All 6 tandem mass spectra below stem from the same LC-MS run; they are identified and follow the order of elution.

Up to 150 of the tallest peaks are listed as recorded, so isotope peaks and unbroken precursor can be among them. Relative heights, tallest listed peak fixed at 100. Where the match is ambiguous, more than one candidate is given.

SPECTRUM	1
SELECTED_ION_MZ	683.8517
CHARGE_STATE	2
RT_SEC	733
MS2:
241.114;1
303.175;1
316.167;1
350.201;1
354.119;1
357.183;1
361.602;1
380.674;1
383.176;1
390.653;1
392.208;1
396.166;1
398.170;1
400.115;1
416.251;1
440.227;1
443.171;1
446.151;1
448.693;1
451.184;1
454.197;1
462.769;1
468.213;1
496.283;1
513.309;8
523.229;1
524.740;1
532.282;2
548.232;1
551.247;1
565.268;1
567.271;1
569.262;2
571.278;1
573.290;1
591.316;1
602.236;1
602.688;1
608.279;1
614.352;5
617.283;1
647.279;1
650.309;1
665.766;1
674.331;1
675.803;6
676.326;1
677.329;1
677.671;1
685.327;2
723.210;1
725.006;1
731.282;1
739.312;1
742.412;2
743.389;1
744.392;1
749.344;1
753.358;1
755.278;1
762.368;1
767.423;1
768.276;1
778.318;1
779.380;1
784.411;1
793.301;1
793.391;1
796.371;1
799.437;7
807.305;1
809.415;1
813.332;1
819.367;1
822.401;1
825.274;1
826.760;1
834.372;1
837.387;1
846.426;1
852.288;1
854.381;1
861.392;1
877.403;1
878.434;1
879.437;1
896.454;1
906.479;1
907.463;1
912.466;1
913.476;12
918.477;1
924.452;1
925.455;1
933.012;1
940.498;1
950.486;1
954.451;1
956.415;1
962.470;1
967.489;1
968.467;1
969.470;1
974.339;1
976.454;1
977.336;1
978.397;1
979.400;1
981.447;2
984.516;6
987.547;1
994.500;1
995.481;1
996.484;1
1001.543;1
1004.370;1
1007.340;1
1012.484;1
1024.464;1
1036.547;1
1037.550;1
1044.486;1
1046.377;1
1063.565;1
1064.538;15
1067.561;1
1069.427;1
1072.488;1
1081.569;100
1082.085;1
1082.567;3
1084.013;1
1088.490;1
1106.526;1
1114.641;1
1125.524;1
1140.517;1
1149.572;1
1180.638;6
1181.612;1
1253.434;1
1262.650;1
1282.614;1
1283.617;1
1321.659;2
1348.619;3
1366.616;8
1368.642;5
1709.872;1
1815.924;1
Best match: DAVPANGQTPIQR
Probability correct: 99%
Backbone bonds with an ion: 10 of 12; Source protein: Fibronectin (FN1, P02751); Organism: Homo sapiens; Precursor neutral mass: 1365.689 Da
Labelled peaks:
y2: 303.175
y3: 416.251
internal-PANGQ: 468.213
y4-NH3: 496.283
y4: 513.309
y10-H2O(2+): 532.282
b6-NH3: 551.247
internal-PANGQT: 569.262
y5: 614.352
y6: 742.412
b8: 753.358
y7: 799.437
b9-NH3: 837.387
b9: 854.381
y8-NH3: 896.454
y8: 913.476
y9-NH3: 967.489
y9: 984.516
a11: 1036.547
a11+i: 1037.550
y10-H2O: 1063.565
b11: 1064.538
y10: 1081.569
y10+i: 1082.567
y11: 1180.638

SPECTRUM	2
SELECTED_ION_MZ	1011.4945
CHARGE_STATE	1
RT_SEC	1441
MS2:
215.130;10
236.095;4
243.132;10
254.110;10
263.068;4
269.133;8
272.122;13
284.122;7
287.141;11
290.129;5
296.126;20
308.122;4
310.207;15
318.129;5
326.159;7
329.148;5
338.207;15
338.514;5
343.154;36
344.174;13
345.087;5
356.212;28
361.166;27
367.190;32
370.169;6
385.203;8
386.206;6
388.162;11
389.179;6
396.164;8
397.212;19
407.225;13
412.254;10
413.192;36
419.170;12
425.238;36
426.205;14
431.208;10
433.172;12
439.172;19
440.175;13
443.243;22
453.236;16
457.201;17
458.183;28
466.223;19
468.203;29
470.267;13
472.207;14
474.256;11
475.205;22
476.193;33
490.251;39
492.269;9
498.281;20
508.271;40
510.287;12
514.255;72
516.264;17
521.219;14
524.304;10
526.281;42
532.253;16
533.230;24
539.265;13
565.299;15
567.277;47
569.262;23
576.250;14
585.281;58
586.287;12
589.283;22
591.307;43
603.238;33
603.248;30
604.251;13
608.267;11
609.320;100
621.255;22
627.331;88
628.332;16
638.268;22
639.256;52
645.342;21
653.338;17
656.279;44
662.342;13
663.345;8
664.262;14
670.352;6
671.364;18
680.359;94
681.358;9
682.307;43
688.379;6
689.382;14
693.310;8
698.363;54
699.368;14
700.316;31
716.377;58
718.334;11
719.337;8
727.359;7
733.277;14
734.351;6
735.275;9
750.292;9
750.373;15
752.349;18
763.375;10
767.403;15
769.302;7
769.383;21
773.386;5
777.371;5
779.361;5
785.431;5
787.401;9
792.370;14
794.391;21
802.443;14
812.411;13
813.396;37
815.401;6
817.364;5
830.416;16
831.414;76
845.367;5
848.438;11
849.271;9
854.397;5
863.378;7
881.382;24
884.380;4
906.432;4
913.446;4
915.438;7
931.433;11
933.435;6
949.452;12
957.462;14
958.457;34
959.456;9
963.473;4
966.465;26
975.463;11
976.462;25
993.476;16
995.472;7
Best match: ELISTTANY
Probability correct: 99%
Backbone bonds with an ion: 7 of 8; Source protein: Protein Red (IK, Q13123); Organism: Homo sapiens; Precursor neutral mass: 1010.487 Da
Labelled peaks:
a2: 215.130
b2: 243.132
internal-STT-H2O: 272.122
internal-STT: 290.129
y2: 296.126
b3: 356.212
internal-STTA: 361.166
b4-H2O: 425.238
b4: 443.243
y4: 468.203
b5-H2O: 526.281
y5: 569.262
b6-H2O: 627.331
b6-H2O+i: 628.332
y6-H2O: 638.268
y6-NH3: 639.256
b6: 645.342
y6: 656.279
a7: 688.379
b7-H2O: 698.363
b7-H2O+i: 699.368
b7: 716.377
y7-NH3: 752.349
y7: 769.383
b8-H2O: 812.411
b8-NH3: 813.396
b8: 830.416
parent-H2O: 993.476

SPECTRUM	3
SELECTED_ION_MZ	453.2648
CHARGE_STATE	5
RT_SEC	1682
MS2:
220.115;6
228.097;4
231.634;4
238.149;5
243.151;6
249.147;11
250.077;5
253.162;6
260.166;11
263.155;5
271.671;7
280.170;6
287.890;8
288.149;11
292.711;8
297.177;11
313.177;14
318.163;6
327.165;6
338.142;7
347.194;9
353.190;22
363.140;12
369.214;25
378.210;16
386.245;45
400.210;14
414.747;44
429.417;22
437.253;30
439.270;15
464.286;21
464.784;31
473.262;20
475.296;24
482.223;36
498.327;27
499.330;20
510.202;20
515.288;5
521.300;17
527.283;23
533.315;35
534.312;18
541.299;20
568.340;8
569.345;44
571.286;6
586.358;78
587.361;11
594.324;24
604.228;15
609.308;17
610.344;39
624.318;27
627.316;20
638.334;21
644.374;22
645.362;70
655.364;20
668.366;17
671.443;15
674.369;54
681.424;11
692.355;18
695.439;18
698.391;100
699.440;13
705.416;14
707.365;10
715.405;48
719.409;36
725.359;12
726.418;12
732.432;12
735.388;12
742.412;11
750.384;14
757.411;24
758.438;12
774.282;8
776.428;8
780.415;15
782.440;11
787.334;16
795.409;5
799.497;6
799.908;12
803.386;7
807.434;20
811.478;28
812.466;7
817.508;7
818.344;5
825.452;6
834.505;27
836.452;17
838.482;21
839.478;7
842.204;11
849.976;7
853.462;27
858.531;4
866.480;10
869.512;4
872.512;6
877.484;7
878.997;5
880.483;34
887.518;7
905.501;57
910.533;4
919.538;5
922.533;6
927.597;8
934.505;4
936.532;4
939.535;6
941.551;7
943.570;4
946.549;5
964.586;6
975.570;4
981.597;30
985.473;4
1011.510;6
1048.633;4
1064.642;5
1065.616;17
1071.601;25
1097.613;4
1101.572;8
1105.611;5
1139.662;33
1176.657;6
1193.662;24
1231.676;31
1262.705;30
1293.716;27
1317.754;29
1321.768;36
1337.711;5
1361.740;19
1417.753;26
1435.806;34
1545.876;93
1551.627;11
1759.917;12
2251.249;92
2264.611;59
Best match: SIRTKLQNKEHVIEALRRA
Probability correct: 90%
Backbone bonds with an ion: 9 of 18; Source protein: Large ribosomal subunit protein uL16 (RPL10, P27635); Organism: Homo sapiens; Precursor neutral mass: 2261.288 Da
Labelled peaks:
internal-RTK: 386.245
y7(2+): 414.747
y8(2+): 464.286
y4-NH3: 498.327
internal-IRTK: 499.330
b5-H2O: 568.340
b5-NH3: 569.345
b5: 586.358
b5+i: 587.361
b11(2+): 668.366
a6: 671.443
b6-H2O: 681.424
y6-NH3: 698.391
b6: 699.440
y6: 715.405
y13(2+): 782.440
y7-NH3: 811.478
y8-NH3: 910.533
b16-NH3(2+): 922.533
y8: 927.597
b8: 941.551
y9: 1064.642
y10-NH3: 1176.657
y10: 1193.662
b11-H2O: 1317.754
y11: 1321.768
b12-NH3: 1417.753
y12: 1435.806
y13-H2O: 1545.876

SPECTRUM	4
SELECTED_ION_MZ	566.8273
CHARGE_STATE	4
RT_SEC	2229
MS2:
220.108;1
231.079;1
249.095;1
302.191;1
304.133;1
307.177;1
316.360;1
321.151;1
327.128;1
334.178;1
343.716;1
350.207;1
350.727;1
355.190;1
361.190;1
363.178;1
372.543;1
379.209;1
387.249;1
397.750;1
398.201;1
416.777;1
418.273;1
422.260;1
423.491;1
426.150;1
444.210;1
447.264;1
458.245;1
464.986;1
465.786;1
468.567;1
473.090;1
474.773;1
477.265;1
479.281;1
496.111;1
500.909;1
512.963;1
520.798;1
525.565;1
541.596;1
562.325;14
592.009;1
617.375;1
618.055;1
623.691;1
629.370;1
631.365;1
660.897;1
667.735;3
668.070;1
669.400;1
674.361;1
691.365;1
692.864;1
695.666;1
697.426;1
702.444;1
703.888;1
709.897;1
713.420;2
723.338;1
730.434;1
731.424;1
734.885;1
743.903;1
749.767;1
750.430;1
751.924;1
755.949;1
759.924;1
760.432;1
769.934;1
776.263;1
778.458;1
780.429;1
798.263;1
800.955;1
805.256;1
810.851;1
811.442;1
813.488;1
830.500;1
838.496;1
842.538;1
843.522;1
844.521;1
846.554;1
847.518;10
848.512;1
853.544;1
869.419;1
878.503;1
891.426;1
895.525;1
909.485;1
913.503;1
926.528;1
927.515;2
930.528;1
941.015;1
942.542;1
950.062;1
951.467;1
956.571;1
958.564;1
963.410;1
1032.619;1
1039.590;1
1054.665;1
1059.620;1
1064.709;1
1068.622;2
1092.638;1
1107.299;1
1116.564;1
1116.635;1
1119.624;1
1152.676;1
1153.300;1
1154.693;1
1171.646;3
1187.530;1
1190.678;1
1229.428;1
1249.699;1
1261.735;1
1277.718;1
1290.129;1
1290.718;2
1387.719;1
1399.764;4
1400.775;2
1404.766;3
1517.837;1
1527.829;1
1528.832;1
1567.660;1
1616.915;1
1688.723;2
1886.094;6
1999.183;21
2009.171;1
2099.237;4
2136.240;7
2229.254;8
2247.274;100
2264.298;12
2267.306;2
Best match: QHILRVLNTNIDGRRKIAF
Probability correct: 90%
Backbone bonds with an ion: 10 of 18; Source protein: Small ribosomal subunit protein uS13 (RPS18, P62269); Organism: Homo sapiens; Precursor neutral mass: 2263.280 Da
Labelled peaks:
b2-NH3: 249.095
y3: 350.207
b3: 379.209
b7-NH3(2+): 422.260
internal-TNID: 444.210
b8-NH3(2+): 479.281
parent-H2O(4+): 562.325
y5-NH3: 617.375
y16(3+): 629.370
b5-NH3: 631.365
b6-NH3: 730.434
y7-NH3: 830.500
b7-H2O: 842.538
b7-NH3: 843.522
y7: 847.518
y7+i: 848.512
y15-NH3(2+): 878.503
b8-H2O: 956.571
y18-H2O(2+): 1059.620
y18(2+): 1068.622
y11: 1290.718
b12-H2O: 1399.764
b12-H2O+i: 1400.775
y12: 1404.766
y13: 1517.837
y14: 1616.915
y16: 1886.094
y17: 1999.183
b18: 2099.237
y18: 2136.240
parent: 2264.298

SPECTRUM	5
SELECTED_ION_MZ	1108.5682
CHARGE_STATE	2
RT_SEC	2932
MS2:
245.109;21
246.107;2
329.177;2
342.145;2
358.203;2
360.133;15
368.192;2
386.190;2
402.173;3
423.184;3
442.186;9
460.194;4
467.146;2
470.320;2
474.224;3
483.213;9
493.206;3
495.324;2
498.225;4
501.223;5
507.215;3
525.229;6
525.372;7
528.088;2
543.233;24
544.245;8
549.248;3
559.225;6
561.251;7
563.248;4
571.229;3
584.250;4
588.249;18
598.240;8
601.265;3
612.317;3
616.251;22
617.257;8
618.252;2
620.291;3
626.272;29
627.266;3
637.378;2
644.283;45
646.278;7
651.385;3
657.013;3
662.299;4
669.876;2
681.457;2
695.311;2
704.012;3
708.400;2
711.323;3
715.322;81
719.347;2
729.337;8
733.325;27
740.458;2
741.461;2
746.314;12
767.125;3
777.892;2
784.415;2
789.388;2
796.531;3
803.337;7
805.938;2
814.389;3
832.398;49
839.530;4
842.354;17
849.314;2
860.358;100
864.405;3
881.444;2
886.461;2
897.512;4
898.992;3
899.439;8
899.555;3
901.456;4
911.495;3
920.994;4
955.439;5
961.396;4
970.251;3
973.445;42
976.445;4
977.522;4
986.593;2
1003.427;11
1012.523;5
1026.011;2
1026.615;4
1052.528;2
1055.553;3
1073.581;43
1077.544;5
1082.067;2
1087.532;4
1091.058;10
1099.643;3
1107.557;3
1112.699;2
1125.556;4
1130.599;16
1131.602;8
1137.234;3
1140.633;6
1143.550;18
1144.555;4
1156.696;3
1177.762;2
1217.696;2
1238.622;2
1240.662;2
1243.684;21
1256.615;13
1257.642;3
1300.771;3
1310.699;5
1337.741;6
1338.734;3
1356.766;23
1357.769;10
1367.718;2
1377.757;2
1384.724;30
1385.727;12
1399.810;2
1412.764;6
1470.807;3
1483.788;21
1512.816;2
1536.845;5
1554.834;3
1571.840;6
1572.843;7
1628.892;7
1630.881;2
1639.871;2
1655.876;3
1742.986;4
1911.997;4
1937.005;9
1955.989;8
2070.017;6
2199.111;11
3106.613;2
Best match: (+42.01)-ASGTTTTAVKIGIIGGTGLDDPE
Probability correct: 99%
Backbone bonds with an ion: 16 of 22; Source protein: S-methyl-5'-thioadenosine phosphorylase (MTAP, Q13126); Organism: Homo sapiens; Precursor neutral mass: 2215.122 Da
Labelled peaks:
y2: 245.109
internal-SGT: 246.107
internal-IGGT: 329.177
y3: 360.133
b5-H2O: 442.186
b5: 460.194
b6-H2O: 543.233
b6-H2O+i: 544.245
b6: 561.251
y5: 588.249
y6-H2O: 627.266
b7-H2O: 644.283
b7: 662.299
b14-H2O(2+): 669.876
b8-H2O: 715.322
b8: 733.325
y7: 746.314
y8: 803.337
b18-H2O(2+): 805.938
b9-H2O: 814.389
b9: 832.398
y9-H2O: 842.354
y9: 860.358
y19-NH3(2+): 920.994
y10-H2O: 955.439
y10: 973.445
b21-H2O(2+): 977.522
b22-H2O(2+): 1026.011
b11-H2O: 1055.553
b11: 1073.581
y12-H2O: 1125.556
b12: 1130.599
b12+i: 1131.602
y12: 1143.550
y12+i: 1144.555
y13-H2O: 1238.622
b13: 1243.684
y13: 1256.615
b14: 1356.766
b14+i: 1357.769
y14-NH3: 1367.718
y14: 1384.724
y14+i: 1385.727
b16: 1470.807
y15: 1483.788
y16-H2O: 1536.845
y16: 1554.834
b17: 1571.840
b17+i: 1572.843
b18: 1628.892
y17: 1655.876

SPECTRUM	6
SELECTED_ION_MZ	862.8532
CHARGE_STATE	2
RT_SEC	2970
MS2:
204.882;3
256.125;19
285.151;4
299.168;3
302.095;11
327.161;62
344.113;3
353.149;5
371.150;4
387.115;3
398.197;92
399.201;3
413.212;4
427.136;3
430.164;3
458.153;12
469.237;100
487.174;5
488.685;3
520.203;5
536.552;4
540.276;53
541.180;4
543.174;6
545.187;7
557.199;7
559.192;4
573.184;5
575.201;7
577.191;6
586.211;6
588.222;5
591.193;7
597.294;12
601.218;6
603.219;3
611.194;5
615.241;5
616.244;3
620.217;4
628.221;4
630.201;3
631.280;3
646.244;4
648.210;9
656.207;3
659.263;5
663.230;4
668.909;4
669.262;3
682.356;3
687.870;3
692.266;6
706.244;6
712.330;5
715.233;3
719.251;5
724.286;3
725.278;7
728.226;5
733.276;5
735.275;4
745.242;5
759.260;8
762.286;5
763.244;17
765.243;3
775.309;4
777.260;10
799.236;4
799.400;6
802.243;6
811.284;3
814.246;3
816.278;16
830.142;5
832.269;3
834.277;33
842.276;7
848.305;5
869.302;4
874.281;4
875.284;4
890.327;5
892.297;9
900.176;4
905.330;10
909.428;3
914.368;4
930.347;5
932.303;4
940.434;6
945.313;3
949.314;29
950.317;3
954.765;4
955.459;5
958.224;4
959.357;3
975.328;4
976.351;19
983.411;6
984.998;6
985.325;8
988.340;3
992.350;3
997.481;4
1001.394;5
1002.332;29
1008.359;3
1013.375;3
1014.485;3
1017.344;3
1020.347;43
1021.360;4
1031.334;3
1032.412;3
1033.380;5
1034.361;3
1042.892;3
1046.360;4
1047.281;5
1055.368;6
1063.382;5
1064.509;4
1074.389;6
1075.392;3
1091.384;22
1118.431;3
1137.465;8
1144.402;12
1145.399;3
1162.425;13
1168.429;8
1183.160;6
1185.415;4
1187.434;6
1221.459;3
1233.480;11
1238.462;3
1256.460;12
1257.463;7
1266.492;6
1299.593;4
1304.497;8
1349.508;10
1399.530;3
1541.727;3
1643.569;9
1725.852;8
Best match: (+42.01)-AAAAAAAGDSDSWDADAF
Probability correct: 99%
Backbone bonds with an ion: 10 of 17; Source protein: Eukaryotic translation initiation factor 3 subunit J (EIF3J, O75822); Organism: Homo sapiens; Precursor neutral mass: 1723.692 Da
Labelled peaks:
b3: 256.125
internal-AAAA: 285.151
a4: 299.168
internal-DAD: 302.095
b4: 327.161
b5: 398.197
b5+i: 399.201
b6: 469.237
y5-H2O: 520.203
b7: 540.276
b8: 597.294
b9: 712.330
y6: 724.286
y7: 811.284
b11: 914.368
b12-H2O: 983.411
b12: 1001.394
y9: 1013.375
y11: 1185.415
b13: 1187.434
y12-H2O: 1238.462
y12: 1256.460
y12+i: 1257.463

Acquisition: The biological material was derived from Homo sapiens. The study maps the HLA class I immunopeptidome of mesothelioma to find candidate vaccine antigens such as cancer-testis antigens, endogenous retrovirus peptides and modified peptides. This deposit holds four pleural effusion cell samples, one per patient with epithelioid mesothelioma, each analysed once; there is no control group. Sample conditions: material: pleural effusion cells; clinical group: epithelioid malignant pleural mesothelioma; extract: HLA class I peptides (W6/32 immunoprecipitation). Note that the peptides were measured with no protease digestion. Source instrument: Bruker Daltonics timsTOF series.